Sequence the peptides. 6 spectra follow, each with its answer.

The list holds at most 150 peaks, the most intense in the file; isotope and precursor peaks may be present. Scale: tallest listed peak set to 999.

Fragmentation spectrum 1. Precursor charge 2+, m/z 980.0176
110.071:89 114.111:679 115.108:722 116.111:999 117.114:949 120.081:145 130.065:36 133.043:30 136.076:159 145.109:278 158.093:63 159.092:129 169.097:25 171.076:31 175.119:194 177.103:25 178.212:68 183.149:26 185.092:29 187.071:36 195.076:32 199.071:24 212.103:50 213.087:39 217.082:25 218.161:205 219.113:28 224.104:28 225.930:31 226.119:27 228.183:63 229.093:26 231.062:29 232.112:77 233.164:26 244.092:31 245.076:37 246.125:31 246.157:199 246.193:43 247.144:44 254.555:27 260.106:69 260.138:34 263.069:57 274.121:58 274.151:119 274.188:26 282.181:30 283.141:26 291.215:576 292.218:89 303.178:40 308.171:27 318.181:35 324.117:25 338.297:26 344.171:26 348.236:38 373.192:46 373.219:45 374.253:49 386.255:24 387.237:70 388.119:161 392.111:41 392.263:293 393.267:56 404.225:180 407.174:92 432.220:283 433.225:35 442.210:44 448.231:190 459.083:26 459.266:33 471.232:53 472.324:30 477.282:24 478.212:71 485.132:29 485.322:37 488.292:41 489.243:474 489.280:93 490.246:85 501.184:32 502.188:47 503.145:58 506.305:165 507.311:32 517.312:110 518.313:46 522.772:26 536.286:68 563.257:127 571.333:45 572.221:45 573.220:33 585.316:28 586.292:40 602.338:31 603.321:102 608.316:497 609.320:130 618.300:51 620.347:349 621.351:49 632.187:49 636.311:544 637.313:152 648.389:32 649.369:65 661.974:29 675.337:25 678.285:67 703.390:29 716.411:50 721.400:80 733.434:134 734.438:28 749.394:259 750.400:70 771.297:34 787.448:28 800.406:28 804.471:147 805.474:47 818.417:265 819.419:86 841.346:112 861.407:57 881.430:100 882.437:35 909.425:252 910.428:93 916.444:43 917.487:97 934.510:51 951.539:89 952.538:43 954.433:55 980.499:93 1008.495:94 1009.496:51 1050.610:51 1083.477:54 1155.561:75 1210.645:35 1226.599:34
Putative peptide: (itraq4)-TGEGFLC(cam)VFAINNTK(itraq4)
Confidence: almost certain
Alternative assignments: none close
Modified residues: an iTRAQ 4-plex tag on the N-terminus, carbamidomethylation on C7 and an iTRAQ 4-plex tag on K15; Chemical formula: C82[13C]6H139N21[15N]2O25S; Mass error: +1.6 ppm; Matched intensity: 72%
Peak labels: 291.215 -> y1, 392.263 -> y2, 506.305 -> y3, 620.347 -> y4, 733.434 -> y5, 804.471 -> y6, 951.539 -> y7, 1050.610 -> y8, 1210.645 -> y9, 246.157 -> b1, 303.178 -> b2, 432.220 -> b3, 489.243 -> b4, 636.311 -> b5, 749.394 -> b6, 909.425 -> b7, 1008.495 -> b8, 1155.561 -> b9, 1226.599 -> b10, 274.188 -> y1-17, 374.253 -> y2-18, 488.292 -> y3-18, 489.280 -> y3-17, 602.338 -> y4-18, 603.321 -> y4-17, 716.411 -> y5-17, 787.448 -> y6-17, 934.510 -> y7-17, 471.232 -> b4-18, 618.300 -> b5-18, 218.161 -> a1, 404.225 -> a3, 608.316 -> a5, 721.400 -> a6, 881.430 -> a7, 980.499 -> a8, 187.071 -> int. GE, 219.113 -> int. FA, 229.093 -> int. NN, 232.112 -> int. C(cam)V-28, 244.092 -> int. GEG, 246.125 -> int. LC(cam)-28, 247.144 -> int. VF, 260.106 -> int. C(cam)V, 274.121 -> int. LC(cam), 318.181 -> int. GFL, 373.192 -> int. LC(cam)V, 407.174 -> int. C(cam)VF, 478.212 -> int. GFLC(cam), 120.081 -> immonium F, 133.043 -> immonium C(cam), 145.109 -> intact tag, 114.111 -> reporter ion, 115.108 -> reporter ion, 116.111 -> reporter ion, 117.114 -> reporter ion, 292.218 -> y1+i, 393.267 -> y2+i, 433.225 -> b3+i, 490.246 -> b4+i, 507.311 -> y3+i, 609.320 -> a5+i, 621.351 -> y4+i, 637.313 -> b5+i, 734.438 -> y5+i, 750.400 -> b6+i, 805.474 -> y6+i, 882.437 -> a7+i, 910.428 -> b7+i, 952.538 -> y7+i, 1009.496 -> b8+i

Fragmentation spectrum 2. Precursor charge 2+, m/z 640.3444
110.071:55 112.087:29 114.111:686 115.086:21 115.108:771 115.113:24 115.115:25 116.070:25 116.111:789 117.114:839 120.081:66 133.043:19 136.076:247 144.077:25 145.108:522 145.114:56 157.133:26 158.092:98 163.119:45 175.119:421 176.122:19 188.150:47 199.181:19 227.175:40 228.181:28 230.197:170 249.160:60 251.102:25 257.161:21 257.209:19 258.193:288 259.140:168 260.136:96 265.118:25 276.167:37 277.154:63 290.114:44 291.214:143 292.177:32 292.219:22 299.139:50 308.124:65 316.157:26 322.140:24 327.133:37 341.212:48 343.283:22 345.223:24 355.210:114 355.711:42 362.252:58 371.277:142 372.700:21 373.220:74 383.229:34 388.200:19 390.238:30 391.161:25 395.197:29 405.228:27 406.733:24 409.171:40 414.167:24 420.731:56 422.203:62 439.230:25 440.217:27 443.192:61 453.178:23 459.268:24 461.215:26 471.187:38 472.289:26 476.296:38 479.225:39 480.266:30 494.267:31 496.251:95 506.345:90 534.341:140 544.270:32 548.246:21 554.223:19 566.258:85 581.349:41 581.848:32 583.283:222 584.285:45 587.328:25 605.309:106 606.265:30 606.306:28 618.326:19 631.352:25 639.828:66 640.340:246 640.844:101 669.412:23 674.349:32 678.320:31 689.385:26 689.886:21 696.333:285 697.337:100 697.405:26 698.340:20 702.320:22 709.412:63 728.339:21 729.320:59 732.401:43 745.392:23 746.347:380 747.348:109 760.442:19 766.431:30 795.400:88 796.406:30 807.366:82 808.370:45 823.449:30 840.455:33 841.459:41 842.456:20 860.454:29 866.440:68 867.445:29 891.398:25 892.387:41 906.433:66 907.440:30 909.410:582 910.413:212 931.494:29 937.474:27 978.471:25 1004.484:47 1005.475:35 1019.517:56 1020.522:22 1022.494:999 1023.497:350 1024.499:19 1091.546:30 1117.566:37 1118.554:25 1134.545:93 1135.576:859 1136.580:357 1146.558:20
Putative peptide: (itraq4)-ILYYSGYTR
Confidence: almost certain
Alternative assignments: none close
Modified residues: an iTRAQ 4-plex tag on the N-terminus; Chemical formula: C58[13C]3H90N13[15N]O16; Mass error: +1.0 ppm; Matched intensity: 67%; Protein match: Ribosome-releasing factor 2, mitochondrial (Gfm2, Q8R2Q4); Location: 90-98
Peak labels: 175.119 -> y1, 276.167 -> y2, 439.230 -> y3, 496.251 -> y4, 583.283 -> y5, 746.347 -> y6, 909.410 -> y7, 1022.494 -> y8, 258.193 -> b1, 371.277 -> b2, 534.341 -> b3, 697.405 -> b4, 841.459 -> b6, 158.092 -> y1-17, 259.140 -> y2-17, 422.203 -> y3-17, 479.225 -> y4-17, 566.258 -> y5-17, 728.339 -> y6-18, 729.320 -> y6-17, 891.398 -> y7-18, 892.387 -> y7-17, 1004.484 -> y8-18, 1005.475 -> y8-17, 766.431 -> b5-18, 823.449 -> b6-18, 230.197 -> a1, 343.283 -> a2, 506.345 -> a3, 669.412 -> a4, 640.340 -> precursor^2, 249.160 -> int. LY-28, 251.102 -> int. YS, 265.118 -> int. YT, 277.154 -> int. LY, 290.114 -> int. YSG-18, 299.139 -> int. YY-28, 308.124 -> int. YSG, 322.140 -> int. GYT, 327.133 -> int. YY, 409.171 -> int. SGYT, 414.167 -> int. YYS, 440.217 -> int. LYY, 471.187 -> int. YYSG, 112.087 -> immonium R-17, 136.076 -> immonium Y, 145.108 -> intact tag, 114.111 -> reporter ion, 115.108 -> reporter ion, 115.113 -> reporter ion, 115.115 -> reporter ion, 116.111 -> reporter ion, 117.114 -> reporter ion, 176.122 -> y1+i, 584.285 -> y5+i, 640.844 -> precursor^2+i, 747.348 -> y6+i, 842.456 -> b6+i, 910.413 -> y7+i, 1023.497 -> y8+i, 1024.499 -> y8+2i

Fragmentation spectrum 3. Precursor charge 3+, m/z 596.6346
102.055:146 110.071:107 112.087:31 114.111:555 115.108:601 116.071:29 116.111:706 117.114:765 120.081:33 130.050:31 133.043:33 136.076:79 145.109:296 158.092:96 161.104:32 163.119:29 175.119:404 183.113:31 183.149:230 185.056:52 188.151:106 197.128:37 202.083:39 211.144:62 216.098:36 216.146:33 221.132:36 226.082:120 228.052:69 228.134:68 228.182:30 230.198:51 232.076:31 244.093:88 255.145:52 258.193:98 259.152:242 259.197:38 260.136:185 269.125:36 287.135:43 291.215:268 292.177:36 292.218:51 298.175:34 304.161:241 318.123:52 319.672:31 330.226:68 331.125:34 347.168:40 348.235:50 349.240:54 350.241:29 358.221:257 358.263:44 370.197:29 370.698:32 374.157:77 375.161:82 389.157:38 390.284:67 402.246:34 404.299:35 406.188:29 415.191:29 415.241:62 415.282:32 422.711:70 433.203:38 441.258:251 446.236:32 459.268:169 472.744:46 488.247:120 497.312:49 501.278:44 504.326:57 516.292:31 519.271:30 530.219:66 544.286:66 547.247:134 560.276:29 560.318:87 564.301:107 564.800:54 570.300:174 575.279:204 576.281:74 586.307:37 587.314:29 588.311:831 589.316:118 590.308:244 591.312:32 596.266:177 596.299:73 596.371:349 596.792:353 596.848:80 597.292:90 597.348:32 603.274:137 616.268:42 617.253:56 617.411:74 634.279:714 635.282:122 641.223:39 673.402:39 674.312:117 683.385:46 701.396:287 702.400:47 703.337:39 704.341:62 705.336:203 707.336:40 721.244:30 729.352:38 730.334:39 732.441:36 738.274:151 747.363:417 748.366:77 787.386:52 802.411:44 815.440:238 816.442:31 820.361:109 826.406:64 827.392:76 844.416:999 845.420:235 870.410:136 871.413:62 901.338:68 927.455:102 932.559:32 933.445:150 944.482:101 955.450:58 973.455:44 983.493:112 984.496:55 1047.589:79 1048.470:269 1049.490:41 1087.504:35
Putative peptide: (itraq4)-NVTELNEPLSNEER
Confidence: almost certain
Alternative assignments: none close
Modified residues: an iTRAQ 4-plex tag on the N-terminus; Chemical formula: C71[13C]3H122N21[15N]O29; Mass error: +0.0 ppm; Matched intensity: 61%; Protein match: 14-3-3 protein gamma (Ywhag, P61982); Location: 29-42
Peak labels: 175.119 -> y1, 304.161 -> y2, 433.203 -> y3, 547.247 -> y4, 634.279 -> y5, 747.363 -> y6, 844.416 -> y7, 422.711 -> y7^2, 973.455 -> y8, 1087.504 -> y9, 259.152 -> b1, 358.221 -> b2, 459.268 -> b3, 588.311 -> b4, 701.396 -> b5, 815.440 -> b6, 944.482 -> b7, 158.092 -> y1-17, 287.135 -> y2-17, 415.191 -> y3-18, 530.219 -> y4-17, 616.268 -> y5-18, 617.253 -> y5-17, 729.352 -> y6-18, 730.334 -> y6-17, 826.406 -> y7-18, 827.392 -> y7-17, 955.450 -> y8-18, 441.258 -> b3-18, 570.300 -> b4-18, 683.385 -> b5-18, 927.455 -> b7-17, 330.226 -> a2, 560.318 -> a4, 673.402 -> a5, 183.149 -> int. PL-28, 202.083 -> int. SN, 211.144 -> int. PL, 216.098 -> int. NE-28, 226.082 -> int. NE-18, 228.134 -> int. LN, 244.093 -> int. NE, 298.175 -> int. PLS, 331.125 -> int. SNE, 102.055 -> immonium E, 112.087 -> immonium R-17, 145.109 -> intact tag, 114.111 -> reporter ion, 115.108 -> reporter ion, 116.111 -> reporter ion, 117.114 -> reporter ion, 589.316 -> b4+i, 635.282 -> y5+i, 702.400 -> b5+i, 748.366 -> y6+i, 816.442 -> b6+i, 845.420 -> y7+i

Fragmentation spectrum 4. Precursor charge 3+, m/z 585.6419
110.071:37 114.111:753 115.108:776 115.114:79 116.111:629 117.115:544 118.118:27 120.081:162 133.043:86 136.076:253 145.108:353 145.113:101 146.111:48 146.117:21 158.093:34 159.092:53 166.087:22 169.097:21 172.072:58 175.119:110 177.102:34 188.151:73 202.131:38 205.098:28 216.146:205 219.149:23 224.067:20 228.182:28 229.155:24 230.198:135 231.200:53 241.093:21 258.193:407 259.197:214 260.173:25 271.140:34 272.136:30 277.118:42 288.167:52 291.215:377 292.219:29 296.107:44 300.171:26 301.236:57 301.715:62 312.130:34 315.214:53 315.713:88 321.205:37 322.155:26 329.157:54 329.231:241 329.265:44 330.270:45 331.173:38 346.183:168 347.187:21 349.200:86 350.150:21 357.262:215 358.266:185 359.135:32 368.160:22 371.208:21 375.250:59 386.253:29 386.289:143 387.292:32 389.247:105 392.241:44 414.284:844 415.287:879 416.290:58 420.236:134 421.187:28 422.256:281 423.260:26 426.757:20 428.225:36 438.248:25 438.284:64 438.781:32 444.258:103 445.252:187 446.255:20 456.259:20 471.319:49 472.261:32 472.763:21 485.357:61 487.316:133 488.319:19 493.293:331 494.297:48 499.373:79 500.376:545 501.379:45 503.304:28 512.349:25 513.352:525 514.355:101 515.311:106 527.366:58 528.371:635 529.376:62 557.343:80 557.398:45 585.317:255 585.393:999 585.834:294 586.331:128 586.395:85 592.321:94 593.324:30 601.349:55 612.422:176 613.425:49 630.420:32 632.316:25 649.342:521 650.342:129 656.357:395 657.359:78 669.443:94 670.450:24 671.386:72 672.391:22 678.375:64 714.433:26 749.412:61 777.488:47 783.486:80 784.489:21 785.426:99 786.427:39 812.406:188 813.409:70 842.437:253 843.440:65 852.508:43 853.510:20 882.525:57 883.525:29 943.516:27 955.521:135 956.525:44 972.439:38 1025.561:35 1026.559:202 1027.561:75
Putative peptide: (itraq4)-IGVVVGNC(cam)YGFVGNR
Confidence: almost certain
Alternative assignments: none close
Modified residues: an iTRAQ 4-plex tag on the N-terminus and carbamidomethylation on C8; Chemical formula: C75[13C]3H123N22[15N]O21S; Mass error: -1.0 ppm; Matched intensity: 44%; Protein match: Peroxisomal bifunctional enzyme (Ehhadh, Q9DBM2); Location: 464-478
Peak labels: 175.119 -> y1, 346.183 -> y3, 445.252 -> y4, 592.321 -> y5, 649.342 -> y6, 812.406 -> y7, 972.439 -> y8, 258.193 -> b1, 315.214 -> b2, 414.284 -> b3, 513.352 -> b4, 612.422 -> b5, 669.443 -> b6, 783.486 -> b7, 943.516 -> b8, 158.093 -> y1-17, 272.136 -> y2-17, 329.157 -> y3-17, 428.225 -> y4-17, 632.316 -> y6-17, 230.198 -> a1, 386.289 -> a3, 485.357 -> a4, 271.140 -> int. VGN, 368.160 -> int. YGF, 120.081 -> immonium F, 133.043 -> immonium C(cam), 136.076 -> immonium Y, 145.108 -> intact tag, 114.111 -> reporter ion, 115.108 -> reporter ion, 115.114 -> reporter ion, 116.111 -> reporter ion, 117.115 -> reporter ion, 118.118 -> reporter ion+i, 146.111 -> intact tag+i, 231.200 -> a1+i, 347.187 -> y3+i, 387.292 -> a3+i, 446.255 -> y4+i, 514.355 -> b4+i, 593.324 -> y5+i, 613.425 -> b5+i, 650.342 -> y6+i, 670.450 -> b6+i, 784.489 -> b7+i, 813.409 -> y7+i

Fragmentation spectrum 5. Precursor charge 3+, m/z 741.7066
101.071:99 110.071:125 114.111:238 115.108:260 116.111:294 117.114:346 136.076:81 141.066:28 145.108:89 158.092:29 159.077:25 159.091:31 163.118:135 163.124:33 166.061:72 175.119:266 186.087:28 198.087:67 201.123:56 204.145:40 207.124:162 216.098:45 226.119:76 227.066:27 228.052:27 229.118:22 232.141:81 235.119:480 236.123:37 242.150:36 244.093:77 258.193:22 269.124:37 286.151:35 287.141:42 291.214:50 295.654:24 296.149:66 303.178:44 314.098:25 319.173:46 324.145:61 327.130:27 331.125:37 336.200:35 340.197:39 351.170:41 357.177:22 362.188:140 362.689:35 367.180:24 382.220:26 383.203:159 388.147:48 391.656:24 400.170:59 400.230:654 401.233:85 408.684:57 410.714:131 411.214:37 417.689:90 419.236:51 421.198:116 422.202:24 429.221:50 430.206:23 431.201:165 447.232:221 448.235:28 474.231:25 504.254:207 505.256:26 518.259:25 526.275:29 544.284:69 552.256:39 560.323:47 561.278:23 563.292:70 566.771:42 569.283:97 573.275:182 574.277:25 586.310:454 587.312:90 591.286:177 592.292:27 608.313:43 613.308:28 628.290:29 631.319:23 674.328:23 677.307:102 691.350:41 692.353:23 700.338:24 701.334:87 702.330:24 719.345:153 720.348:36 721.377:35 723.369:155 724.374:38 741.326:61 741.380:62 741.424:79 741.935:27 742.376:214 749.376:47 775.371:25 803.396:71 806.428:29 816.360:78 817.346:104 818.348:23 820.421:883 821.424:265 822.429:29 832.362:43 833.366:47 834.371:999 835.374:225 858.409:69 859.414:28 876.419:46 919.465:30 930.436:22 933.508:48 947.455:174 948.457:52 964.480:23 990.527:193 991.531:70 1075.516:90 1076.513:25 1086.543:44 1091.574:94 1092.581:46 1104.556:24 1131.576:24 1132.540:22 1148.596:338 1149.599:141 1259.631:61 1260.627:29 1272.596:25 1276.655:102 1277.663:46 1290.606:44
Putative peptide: (itraq4)-SSQGSQDLQGTGLPHWPQR
Confidence: almost certain
Alternative assignments: none close
Modified residues: an iTRAQ 4-plex tag on the N-terminus; Chemical formula: C92[13C]3H147N30[15N]O31; Mass error: +1.3 ppm; Matched intensity: 81%; Protein match: Radial spoke head protein 6 homolog A (Rsph6a, Q8CDR2); Location: 51-69
Peak labels: 175.119 -> y1, 303.178 -> y2, 400.230 -> y3, 586.310 -> y4, 723.369 -> y5, 362.188 -> y5^2, 820.421 -> y6, 410.714 -> y6^2, 933.508 -> y7, 990.527 -> y8, 1091.574 -> y9, 1148.596 -> y10, 1276.655 -> y11, 232.141 -> b1, 319.173 -> b2, 447.232 -> b3, 504.254 -> b4, 591.286 -> b5, 719.345 -> b6, 834.371 -> b7, 947.455 -> b8, 1075.516 -> b9, 1132.540 -> b10, 1290.606 -> b12, 158.092 -> y1-17, 286.151 -> y2-17, 382.220 -> y3-18, 383.203 -> y3-17, 569.283 -> y4-17, 803.396 -> y6-17, 1131.576 -> y10-17, 1259.631 -> y11-17, 429.221 -> b3-18, 430.206 -> b3-17, 573.275 -> b5-18, 701.334 -> b6-18, 816.360 -> b7-18, 817.346 -> b7-17, 930.436 -> b8-17, 1272.596 -> b12-18, 204.145 -> a1, 419.236 -> a3, 563.292 -> a5, 691.350 -> a6, 919.465 -> a8, 141.066 -> int. GT-18, 159.077 -> int. GT, 186.087 -> int. QG, 198.087 -> int. SQ-18, 201.123 -> int. DL-28, 207.124 -> int. PH-28, 216.098 -> int. SQ, 226.119 -> int. PQ, 229.118 -> int. DL, 235.119 -> int. PH, 242.150 -> int. LQ, 244.093 -> int. QD, 296.149 -> int. HW-28, 324.145 -> int. HW, 331.125 -> int. SQD, 357.177 -> int. QDL, 388.147 -> int. GSQD, 421.198 -> int. PHW, 101.071 -> immonium Q, 110.071 -> immonium H, 159.091 -> immonium W, 145.108 -> intact tag, 114.111 -> reporter ion, 115.108 -> reporter ion, 116.111 -> reporter ion, 117.114 -> reporter ion, 236.123 -> int. PH+i, 362.689 -> y5^2+i, 401.233 -> y3+i, 411.214 -> y6^2+i, 422.202 -> int. PHW+i, 448.235 -> b3+i, 505.256 -> b4+i, 574.277 -> b5-18+i, 587.312 -> y4+i, 592.292 -> b5+i, 692.353 -> a6+i, 720.348 -> b6+i, 724.374 -> y5+i, 818.348 -> b7-17+i, 821.424 -> y6+i, 822.429 -> y6+2i, 835.374 -> b7+i, 948.457 -> b8+i, 991.531 -> y8+i, 1076.513 -> b9+i, 1092.581 -> y9+i, 1149.599 -> y10+i, 1260.627 -> y11-17+i, 1277.663 -> y11+i

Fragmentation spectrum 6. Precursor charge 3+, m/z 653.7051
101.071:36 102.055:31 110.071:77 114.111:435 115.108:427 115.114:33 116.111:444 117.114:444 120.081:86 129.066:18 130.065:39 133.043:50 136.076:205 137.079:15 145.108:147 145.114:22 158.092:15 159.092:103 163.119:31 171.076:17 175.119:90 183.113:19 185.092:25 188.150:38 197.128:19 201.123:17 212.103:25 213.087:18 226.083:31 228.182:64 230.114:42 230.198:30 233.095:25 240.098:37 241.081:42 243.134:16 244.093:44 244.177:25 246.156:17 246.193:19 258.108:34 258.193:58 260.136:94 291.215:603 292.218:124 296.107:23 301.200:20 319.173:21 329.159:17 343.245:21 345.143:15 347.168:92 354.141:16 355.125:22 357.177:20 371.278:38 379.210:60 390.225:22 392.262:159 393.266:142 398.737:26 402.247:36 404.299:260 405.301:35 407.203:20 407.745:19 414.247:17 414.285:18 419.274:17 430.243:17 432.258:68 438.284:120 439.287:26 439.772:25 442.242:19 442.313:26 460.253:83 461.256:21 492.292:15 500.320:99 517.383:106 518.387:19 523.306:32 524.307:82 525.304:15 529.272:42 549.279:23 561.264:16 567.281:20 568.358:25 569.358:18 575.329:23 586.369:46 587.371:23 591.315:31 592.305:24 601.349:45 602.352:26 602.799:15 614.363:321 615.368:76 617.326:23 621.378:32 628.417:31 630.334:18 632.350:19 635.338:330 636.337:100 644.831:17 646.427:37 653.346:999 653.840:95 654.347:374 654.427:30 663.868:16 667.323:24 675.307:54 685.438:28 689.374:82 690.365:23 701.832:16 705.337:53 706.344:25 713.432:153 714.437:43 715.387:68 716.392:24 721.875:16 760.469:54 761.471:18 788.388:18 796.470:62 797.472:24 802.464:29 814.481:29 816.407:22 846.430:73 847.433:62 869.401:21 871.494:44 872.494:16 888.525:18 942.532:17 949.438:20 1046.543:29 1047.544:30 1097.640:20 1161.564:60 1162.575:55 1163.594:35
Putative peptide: (itraq4)-LLENVTQEQNELLK(itraq4)
Confidence: almost certain
Alternative assignments: none close
Modified residues: an iTRAQ 4-plex tag on the N-terminus and an iTRAQ 4-plex tag on K14; Chemical formula: C80[13C]6H147N21[15N]2O28; Mass error: +0.3 ppm; Matched intensity: 43%; Protein match: Nesprin-2 (Syne2, Q6ZWQ0); Location: 3969-3982
Peak labels: 291.215 -> y1, 404.299 -> y2, 517.383 -> y3, 646.427 -> y4, 760.469 -> y5, 888.525 -> y6, 258.193 -> b1, 371.278 -> b2, 500.320 -> b3, 614.363 -> b4, 713.432 -> b5, 814.481 -> b6, 942.532 -> b7, 628.417 -> y4-18, 871.494 -> y6-17, 796.470 -> b6-18, 230.198 -> a1, 586.369 -> a4, 685.438 -> a5, 357.177 -> int. LEN, 101.071 -> immonium Q, 102.055 -> immonium E, 145.108 -> intact tag, 114.111 -> reporter ion, 115.108 -> reporter ion, 115.114 -> reporter ion, 116.111 -> reporter ion, 117.114 -> reporter ion, 292.218 -> y1+i, 405.301 -> y2+i, 518.387 -> y3+i, 587.371 -> a4+i, 615.368 -> b4+i, 714.437 -> b5+i, 761.471 -> y5+i, 797.472 -> b6-18+i, 872.494 -> y6-17+i

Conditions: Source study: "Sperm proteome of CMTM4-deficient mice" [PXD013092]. The sample analysed here came from Mus musculus. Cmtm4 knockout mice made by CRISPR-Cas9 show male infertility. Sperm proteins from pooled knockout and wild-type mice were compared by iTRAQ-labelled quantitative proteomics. The sample: material: sperm; itraq mix: Cmtm4 knockout and wild type. Digestion was done with trypsin. Recorded on Q Exactive.